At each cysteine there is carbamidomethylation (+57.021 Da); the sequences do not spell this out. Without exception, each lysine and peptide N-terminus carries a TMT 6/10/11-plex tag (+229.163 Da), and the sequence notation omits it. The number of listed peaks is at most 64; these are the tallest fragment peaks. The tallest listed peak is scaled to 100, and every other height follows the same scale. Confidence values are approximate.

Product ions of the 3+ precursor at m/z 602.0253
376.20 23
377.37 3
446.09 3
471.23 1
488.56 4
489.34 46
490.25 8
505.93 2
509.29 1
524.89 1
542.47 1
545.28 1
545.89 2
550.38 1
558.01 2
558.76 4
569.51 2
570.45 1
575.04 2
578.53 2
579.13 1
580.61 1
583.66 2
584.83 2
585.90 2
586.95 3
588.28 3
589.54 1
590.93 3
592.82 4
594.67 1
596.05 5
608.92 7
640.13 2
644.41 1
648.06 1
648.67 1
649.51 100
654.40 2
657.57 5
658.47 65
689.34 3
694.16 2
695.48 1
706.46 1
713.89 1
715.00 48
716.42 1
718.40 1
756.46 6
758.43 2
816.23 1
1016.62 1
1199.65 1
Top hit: VGPDGTPYVTVLK
Est. probability: 99%
PTMs: only the fixed ones
Chemical formula: C78[13C]8H140N16[15N]2O23
Precursor mass error: -0.4 ppm
Share of listed intensity explained: 81%
Cleavages seen: 5 of 12
Residues the ladder does not order: V1-T6, P7-V9
What each peak is: y1 376.20; y2 489.34; y3 588.28; y4 689.34; b6 756.46; b10^2 608.92; b11^2 658.47; b12^2 715.00; b11-18^2 649.51; precursor-18^3 596.05; y1 isotope 377.37; y2 isotope 490.25

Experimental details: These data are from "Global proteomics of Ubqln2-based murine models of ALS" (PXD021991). Organisms in this study: Homo sapiens and Mus musculus. The sample: material: hippocampus; tmt channels: Ubqln2 knockout and wild type littermates mixed; method: TMT10-plex SPS-MS3, Orbitrap Fusion; fraction: 1. Digestion of the proteins employed trypsin. Fragmentation: CID. Fragment m/z values are accurate only to about 0.5.